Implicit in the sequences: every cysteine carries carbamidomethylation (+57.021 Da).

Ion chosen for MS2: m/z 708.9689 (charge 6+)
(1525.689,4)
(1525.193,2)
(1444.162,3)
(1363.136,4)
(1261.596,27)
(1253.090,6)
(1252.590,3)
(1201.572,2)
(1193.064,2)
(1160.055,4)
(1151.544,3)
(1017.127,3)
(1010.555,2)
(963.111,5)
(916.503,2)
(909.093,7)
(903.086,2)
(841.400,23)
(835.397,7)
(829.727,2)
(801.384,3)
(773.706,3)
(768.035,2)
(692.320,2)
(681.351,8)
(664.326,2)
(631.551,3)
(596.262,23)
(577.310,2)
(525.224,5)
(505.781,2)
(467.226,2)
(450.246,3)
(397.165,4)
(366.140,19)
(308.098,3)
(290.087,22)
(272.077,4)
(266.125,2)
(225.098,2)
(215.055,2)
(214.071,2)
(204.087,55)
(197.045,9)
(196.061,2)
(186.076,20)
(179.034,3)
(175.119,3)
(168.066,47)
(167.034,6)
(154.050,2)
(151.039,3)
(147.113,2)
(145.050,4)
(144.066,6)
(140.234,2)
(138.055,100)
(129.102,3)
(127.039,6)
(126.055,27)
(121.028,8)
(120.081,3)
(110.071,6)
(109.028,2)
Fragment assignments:
138.055	HexNAc fragment
204.087	HexNAc
168.066	HexNAc-2H2O
1261.596	Y1^2
841.400	Y1^3
290.087	NeuGc-H2O
186.076	HexNAc-H2O
366.140	HexHexNAc
909.093	Y2^3
144.066	HexNAc fragment
110.071	imm. H
963.111	Y3^3
1363.136	Y2^2
1160.055	Y0^2
1525.689	Y4^2 M+1
1017.127	Y4^3
773.706	Y0^3
1444.162	Y3^2
120.081	imm. F
308.098	NeuGc
175.119	y1
1010.555	y8
225.098	b2
467.226	b4
505.781	y8^2
1525.193	Y4^2
Ranking:
  HSIEHFNN[Glycan:HexNAc4Hex5NeuGc1]NTDHSHLFTLR, probability 0.90
Mods: an N-glycan of composition HexNAc4Hex5NeuGc1 on N8 | Elemental formula: C174H266N38O85 | Precursor error: +0.9 ppm | Matched intensity: 69% | Bond coverage: 4 of 18 | Protein match: Kininogen-1 (Kng1, O08677) | Residues: 161-179 | Organism: Mus musculus | Residues the ladder does not order: H1-S2, I3-E4, H5-D11, H12-L18

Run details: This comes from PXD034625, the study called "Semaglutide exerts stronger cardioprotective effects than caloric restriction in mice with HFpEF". Species of origin: Mus musculus. Experimental condition: material: blood plasma. Digestion enzyme: trypsin. Fragmentation = HCD.